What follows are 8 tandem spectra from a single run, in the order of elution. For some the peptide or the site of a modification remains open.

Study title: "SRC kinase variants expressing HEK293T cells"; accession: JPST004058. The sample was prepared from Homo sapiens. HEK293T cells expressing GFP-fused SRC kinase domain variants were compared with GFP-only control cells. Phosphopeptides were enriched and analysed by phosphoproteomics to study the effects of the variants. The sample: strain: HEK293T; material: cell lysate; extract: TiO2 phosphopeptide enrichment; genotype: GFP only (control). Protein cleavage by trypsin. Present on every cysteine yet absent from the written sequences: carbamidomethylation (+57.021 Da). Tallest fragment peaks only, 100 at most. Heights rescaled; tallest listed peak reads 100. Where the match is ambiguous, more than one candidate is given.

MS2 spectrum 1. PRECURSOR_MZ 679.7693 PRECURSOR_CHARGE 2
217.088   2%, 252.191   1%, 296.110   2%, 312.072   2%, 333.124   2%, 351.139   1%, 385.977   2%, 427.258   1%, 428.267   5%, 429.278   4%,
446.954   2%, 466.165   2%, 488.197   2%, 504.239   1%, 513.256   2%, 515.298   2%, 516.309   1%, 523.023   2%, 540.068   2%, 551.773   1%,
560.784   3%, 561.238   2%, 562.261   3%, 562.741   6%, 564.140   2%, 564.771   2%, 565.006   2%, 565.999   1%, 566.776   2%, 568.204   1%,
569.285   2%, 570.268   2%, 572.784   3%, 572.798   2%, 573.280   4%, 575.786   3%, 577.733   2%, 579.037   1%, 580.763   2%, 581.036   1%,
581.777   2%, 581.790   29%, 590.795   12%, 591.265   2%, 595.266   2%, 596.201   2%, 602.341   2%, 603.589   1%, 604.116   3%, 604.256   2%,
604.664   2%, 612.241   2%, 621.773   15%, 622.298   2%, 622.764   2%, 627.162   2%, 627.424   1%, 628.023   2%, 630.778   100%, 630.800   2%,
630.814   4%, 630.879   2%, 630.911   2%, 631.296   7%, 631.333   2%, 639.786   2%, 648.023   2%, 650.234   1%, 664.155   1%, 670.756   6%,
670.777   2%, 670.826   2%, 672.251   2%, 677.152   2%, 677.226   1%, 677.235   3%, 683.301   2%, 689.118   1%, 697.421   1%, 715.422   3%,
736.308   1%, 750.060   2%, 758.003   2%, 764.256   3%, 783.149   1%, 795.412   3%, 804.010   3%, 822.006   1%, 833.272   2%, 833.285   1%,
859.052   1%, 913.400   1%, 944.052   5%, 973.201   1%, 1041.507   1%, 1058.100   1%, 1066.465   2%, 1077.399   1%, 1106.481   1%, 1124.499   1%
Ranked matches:
1. HGSS[+79.9663]DISS[+79.9663]PRR | favoured, 75%
2. HGS[+79.9663]SDISS[+79.9663]PRR | outside chance, 15%
The doubt is over which residue is modified.
Ions assigned for the leading candidate: p-H3PO4^2 = 630.78, p-H2O^2 = 670.76, y3 = 428.27, b7 = 764.26, y4 = 595.27, y9-H3PO4 = 1066.47, b5 = 564.14, b5-H3PO4 = 466.17, b6 = 677.23, b4-H3PO4 = 351.14, y8 = 1077.40, b8-H3PO4 = 833.29

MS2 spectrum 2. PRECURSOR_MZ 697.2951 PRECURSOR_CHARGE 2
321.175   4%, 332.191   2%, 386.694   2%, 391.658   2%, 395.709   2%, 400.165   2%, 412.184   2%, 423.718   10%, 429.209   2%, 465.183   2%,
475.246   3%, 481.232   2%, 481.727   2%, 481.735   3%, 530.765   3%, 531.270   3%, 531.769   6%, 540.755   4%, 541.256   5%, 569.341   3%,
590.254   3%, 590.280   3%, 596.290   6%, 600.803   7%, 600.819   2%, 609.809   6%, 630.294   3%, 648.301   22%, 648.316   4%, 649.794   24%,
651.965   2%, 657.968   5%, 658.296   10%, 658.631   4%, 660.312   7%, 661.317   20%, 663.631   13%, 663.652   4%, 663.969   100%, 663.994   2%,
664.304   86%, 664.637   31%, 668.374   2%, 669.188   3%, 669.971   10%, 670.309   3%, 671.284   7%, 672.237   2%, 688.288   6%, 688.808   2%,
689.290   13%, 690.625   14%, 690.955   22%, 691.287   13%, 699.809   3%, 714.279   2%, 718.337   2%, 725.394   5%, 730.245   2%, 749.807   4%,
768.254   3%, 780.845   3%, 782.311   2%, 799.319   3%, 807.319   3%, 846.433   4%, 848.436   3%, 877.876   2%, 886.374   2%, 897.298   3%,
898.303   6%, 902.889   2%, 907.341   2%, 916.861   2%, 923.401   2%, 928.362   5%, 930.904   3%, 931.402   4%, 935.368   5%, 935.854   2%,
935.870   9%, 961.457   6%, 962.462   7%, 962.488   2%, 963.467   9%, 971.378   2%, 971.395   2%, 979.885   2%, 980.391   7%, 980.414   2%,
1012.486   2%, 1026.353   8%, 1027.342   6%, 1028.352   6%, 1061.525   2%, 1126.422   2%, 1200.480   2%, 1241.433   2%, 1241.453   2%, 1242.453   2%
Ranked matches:
1. TNS[+79.9663]GGGDGPHISSK | favoured, 75%
2. T[+79.9663]NSGGGDGPHISSK | outside chance, 10%
The doubt is over which residue is modified.
Ions assigned for the leading candidate: p-H3PO4^2 = 648.30, p-H2O^2 = 688.29, y7 = 725.39, y12-H3PO4^2+i = 541.26, y12-H3PO4^2 = 540.76, y3 = 321.18, b7 = 669.19, y6 = 668.37

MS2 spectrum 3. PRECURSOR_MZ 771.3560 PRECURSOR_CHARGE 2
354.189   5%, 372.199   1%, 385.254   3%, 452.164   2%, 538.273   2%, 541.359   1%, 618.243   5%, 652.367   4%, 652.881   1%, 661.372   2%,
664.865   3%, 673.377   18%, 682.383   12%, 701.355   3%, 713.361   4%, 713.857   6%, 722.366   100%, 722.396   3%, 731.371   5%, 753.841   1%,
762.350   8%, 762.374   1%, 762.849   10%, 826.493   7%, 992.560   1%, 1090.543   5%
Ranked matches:
1. RQS[+79.9663]PS[+79.9663]PSTRPIR | favoured, 75%
2. RQS[+79.9663]PSPS[+79.9663]TRPIR | outside chance, 10%
3. none of these | outside chance, 15%
The doubt is over which residue is modified.
Ions assigned for the leading candidate: p-H3PO4^2 = 722.37, p-NH3^2 = 762.85, p-H2O^2 = 762.35, y7 = 826.49, y9 = 1090.54, b3-H3PO4 = 354.19, b5-H3PO4 = 618.24, y3 = 385.25, b3 = 452.16, y4 = 541.36, y9-H3PO4 = 992.56

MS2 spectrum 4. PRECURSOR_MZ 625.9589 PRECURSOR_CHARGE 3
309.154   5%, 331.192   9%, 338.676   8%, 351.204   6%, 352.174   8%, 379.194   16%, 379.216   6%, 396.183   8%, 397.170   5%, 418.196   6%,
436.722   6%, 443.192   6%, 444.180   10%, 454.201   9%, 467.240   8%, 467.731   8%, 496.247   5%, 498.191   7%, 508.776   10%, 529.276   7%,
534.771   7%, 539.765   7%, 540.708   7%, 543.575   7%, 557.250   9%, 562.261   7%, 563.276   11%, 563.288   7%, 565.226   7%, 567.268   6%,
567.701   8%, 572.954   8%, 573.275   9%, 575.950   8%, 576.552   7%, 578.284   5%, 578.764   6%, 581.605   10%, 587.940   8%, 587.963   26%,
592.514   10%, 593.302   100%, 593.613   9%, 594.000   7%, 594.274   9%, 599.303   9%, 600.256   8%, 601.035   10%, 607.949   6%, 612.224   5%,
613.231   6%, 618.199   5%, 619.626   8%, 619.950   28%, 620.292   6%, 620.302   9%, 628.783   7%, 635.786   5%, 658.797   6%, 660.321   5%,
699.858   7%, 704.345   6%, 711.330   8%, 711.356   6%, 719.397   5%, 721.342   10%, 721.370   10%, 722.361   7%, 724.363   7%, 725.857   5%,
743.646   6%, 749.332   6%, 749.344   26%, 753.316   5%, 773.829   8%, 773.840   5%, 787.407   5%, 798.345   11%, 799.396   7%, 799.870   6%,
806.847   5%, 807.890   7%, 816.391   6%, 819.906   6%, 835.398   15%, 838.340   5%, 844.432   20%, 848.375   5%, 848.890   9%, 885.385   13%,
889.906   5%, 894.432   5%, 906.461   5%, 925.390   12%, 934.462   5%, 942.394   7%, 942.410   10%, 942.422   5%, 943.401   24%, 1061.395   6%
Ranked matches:
1. PDGPGMTAASGKLY[+79.9663]QFR | probable, 90%
Ions assigned: p-H3PO4^3 = 593.30, p-H2O^3 = 619.95, b10 = 885.39, b9 = 798.35, y6^2 = 467.73, y8^2 = 539.77, b11 = 942.39, p-NH3^3 = 620.29, y7^2 = 496.25, y16^2 = 889.91, y6 = 934.46

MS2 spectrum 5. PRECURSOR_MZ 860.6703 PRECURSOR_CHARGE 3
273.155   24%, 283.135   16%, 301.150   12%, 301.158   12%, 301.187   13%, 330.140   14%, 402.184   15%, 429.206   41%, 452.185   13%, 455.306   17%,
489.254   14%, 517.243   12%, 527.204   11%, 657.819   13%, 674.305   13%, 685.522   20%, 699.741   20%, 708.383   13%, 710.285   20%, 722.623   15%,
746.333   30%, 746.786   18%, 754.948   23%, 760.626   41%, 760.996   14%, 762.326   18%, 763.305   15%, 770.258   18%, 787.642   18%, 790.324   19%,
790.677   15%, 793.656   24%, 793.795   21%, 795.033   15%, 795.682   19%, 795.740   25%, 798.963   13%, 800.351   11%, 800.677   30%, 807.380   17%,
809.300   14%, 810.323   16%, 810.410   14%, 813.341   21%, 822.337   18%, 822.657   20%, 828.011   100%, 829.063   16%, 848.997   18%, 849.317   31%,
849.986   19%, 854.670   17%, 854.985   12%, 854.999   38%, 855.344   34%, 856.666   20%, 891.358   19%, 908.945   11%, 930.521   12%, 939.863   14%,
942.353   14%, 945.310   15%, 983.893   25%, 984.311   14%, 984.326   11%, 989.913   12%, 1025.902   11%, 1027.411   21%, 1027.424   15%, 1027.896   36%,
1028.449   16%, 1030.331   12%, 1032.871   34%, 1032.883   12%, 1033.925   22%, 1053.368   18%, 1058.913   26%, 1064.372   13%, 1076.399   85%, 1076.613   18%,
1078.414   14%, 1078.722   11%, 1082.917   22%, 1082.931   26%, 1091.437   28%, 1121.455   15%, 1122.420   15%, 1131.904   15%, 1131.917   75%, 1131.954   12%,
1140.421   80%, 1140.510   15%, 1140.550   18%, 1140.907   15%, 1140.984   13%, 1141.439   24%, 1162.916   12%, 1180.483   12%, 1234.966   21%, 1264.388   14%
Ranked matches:
1. NSVQSGES[+79.9663]DS[+79.9663]DEEEESKEPPIK | uncertain, 40%
2. NSVQSGES[+79.9663]DSDEEEES[+79.9663]KEPPIK | outside chance, 35%
3. NSVQSGESDS[+79.9663]DEEEES[+79.9663]KEPPIK | outside chance, 10%
The doubt is over which residue is modified.
Ions assigned for the leading candidate: p-H3PO4^3 = 828.01, y18^2 = 1076.40, y19^2 = 1140.42, y19-NH3^2 = 1131.92, b4 = 429.21, p-NH3^3 = 855.00, y19-H3PO4^2 = 1091.44, y17-H3PO4^2 = 983.89, a3 = 273.16, y18-H3PO4^2 = 1027.41, y21^3 = 822.66, y13-NH3^2 = 790.32, b10-H3PO4 = 1053.37, p-H2O^3 = 854.67, b3-H2O = 283.14, y15^2 = 939.86, y11^2 = 657.82, y20-H3PO4^2 = 1140.98, b3 = 301.15, y17^2 = 1032.88, b9 = 984.33

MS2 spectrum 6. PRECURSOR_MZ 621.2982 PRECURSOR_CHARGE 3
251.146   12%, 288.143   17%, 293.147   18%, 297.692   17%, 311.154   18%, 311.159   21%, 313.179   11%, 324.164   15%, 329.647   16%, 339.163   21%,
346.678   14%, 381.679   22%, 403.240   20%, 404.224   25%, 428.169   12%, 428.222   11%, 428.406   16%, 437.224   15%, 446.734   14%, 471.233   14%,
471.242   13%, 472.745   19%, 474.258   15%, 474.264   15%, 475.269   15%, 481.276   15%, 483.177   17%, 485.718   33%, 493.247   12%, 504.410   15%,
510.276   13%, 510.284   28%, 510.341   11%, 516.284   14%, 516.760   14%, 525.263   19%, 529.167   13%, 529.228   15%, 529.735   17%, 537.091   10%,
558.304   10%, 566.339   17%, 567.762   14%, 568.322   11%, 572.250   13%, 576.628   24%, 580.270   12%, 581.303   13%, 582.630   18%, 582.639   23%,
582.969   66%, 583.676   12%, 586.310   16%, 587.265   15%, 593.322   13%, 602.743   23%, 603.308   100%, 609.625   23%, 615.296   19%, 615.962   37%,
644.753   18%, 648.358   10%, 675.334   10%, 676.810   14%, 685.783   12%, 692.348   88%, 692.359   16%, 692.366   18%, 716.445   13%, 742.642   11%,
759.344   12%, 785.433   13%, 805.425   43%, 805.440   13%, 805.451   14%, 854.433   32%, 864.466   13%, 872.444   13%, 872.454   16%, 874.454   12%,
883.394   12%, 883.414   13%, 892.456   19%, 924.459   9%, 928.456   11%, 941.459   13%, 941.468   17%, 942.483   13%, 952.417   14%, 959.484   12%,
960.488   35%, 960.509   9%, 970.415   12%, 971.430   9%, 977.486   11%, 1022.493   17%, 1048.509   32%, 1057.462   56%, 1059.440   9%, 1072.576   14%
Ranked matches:
1. LHNQQALSSS[+79.9663]IEEGLR | probable, 90%
2. LHNQQALSS[+79.9663]SIEEGLR | outside chance, 10%
The doubt is over which residue is modified.
Ions assigned for the leading candidate: y5 = 603.31, b6 = 692.35, y9 = 1057.46, b7 = 805.43, y8^2 = 485.72, b10-H3PO4 = 1048.51, b5^2 = 311.16, p-H2O^3 = 615.30, b8 = 892.46, y9^2+i = 529.74, y4 = 474.26, y9^2 = 529.23, b6^2 = 346.68, y8-H2O = 952.42, y10-H3PO4 = 1072.58, b8^2 = 446.73, y12-NH3^2 = 676.81, y8-H3PO4 = 872.44, b11-H3PO4^2 = 581.30, a8 = 864.47, b13^2 = 759.34, b4 = 493.25, y7 = 883.39, y9-H3PO4 = 959.48, b2 = 251.15, y8 = 970.42, b8-H2O = 874.45, b6-NH3 = 675.33

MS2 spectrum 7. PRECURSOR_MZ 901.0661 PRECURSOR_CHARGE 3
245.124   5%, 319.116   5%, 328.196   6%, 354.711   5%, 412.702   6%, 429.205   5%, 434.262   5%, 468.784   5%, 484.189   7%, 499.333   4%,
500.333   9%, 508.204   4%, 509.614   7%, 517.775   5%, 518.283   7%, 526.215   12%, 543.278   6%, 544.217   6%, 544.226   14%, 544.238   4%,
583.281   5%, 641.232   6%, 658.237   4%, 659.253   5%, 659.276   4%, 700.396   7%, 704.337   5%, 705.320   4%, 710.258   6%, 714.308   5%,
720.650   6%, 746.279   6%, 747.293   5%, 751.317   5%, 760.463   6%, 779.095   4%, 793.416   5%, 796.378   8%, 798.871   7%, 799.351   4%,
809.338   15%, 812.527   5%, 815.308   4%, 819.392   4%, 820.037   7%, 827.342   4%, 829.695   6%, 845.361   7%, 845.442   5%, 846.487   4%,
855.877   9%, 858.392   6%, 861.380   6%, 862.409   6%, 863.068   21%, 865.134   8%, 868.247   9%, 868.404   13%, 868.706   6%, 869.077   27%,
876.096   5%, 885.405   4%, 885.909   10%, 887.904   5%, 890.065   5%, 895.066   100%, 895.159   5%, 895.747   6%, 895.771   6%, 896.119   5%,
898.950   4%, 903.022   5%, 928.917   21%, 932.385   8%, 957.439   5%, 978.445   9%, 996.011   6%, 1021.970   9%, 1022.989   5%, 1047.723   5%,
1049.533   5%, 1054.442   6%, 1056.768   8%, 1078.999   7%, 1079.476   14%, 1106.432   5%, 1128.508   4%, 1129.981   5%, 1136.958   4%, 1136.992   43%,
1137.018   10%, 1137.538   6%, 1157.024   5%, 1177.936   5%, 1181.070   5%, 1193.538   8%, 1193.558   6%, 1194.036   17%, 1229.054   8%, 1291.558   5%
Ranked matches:
1. EDALDDSVSSSSVHAS[+79.9663]PLASS[+79.9663]PVRK | favoured, 75%
2. EDALDDSVSSSSVHAS[+79.9663]PLAS[+79.9663]SPVRK | outside chance, 20%
The doubt is over which residue is modified.
Ions assigned for the leading candidate: p-H2O^3 = 895.07, y21^2 = 1136.99, y17^2 = 928.92, y22^2+i = 1194.04, y20^2 = 1079.48, b5 = 544.23, p-H3PO4^3 = 868.40, b5-H2O = 526.22, y18^2 = 978.45, y19^2 = 1021.97, b9 = 932.39, y22^2 = 1193.54, y23^2 = 1229.05, b8 = 845.36, y6-H3PO4^2 = 328.20, b7 = 746.28, y7^2 = 412.70, b6-H2O = 641.23, y9^2 = 517.78, b6 = 659.25, b4 = 429.21, b11 = 1106.43, y9-H3PO4^2 = 468.78, y4 = 499.33, y12^2 = 705.32, b8-H2O = 827.34, y16^2 = 885.41

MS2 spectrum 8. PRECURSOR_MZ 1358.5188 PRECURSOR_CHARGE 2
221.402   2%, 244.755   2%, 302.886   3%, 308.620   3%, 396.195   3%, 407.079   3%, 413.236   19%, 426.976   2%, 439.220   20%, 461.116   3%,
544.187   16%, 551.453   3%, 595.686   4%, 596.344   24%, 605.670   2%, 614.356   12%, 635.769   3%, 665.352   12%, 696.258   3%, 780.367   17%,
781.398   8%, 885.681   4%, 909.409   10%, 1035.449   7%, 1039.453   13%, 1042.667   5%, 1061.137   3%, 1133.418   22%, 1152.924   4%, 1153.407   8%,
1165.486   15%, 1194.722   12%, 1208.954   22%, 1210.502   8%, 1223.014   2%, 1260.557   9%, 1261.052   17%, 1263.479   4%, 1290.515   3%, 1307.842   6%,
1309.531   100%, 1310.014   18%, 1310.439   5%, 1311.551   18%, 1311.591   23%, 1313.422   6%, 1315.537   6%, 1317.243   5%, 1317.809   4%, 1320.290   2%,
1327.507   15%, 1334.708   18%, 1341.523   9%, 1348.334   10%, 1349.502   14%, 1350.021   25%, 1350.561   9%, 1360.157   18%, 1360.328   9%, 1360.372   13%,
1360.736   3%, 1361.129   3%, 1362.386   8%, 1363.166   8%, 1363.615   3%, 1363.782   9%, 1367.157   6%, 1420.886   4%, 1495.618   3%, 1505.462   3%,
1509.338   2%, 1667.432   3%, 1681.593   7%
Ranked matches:
1. ALDIS[+79.9663]LSS[+79.9663]GEEDEGDEEDSTAGTTK | outside chance, 30%
2. ALDIS[+79.9663]LS[+79.9663]SGEEDEGDEEDSTAGTTK | outside chance, 30%
3. ALDISLS[+79.9663]S[+79.9663]GEEDEGDEEDSTAGTTK | outside chance, 30%
The doubt is over which residue is modified.
Ions assigned for the leading candidate: p-H3PO4^2 = 1309.53, p-NH3^2 = 1350.02, b10 = 1133.42, y22^2 = 1208.95, b4 = 413.24, b7 = 780.37, p-H2O^2 = 1349.50, y7 = 665.35, y9 = 909.41, y12 = 1210.50, b10-H3PO4 = 1035.45